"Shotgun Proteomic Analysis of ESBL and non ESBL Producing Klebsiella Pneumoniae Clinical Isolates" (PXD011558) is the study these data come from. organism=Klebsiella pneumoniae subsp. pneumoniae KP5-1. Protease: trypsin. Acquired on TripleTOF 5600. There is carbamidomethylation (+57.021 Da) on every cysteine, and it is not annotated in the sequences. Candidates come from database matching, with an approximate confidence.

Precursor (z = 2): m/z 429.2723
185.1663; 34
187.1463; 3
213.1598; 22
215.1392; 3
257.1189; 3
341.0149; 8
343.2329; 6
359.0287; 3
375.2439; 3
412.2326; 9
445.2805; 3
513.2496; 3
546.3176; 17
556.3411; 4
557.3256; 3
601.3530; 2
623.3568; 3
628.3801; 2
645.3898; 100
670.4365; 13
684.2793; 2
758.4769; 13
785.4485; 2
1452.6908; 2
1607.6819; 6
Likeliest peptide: VIVTGLQK
Confidence: 0.99
Elemental formula: C39H72N10O11; Precursor mass error: -9.5 ppm; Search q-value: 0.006; Neutral mass: 856.530 Da
Assignments:
| m/z | ion |
|---|---|
| 185.1663 | a2 |
| 213.1598 | b2 |
| 445.2805 | y4 |
| 546.3176 | y5 |
| 628.3801 | y6-NH3 |
| 645.3898 | y6 |
| 758.4769 | y7 |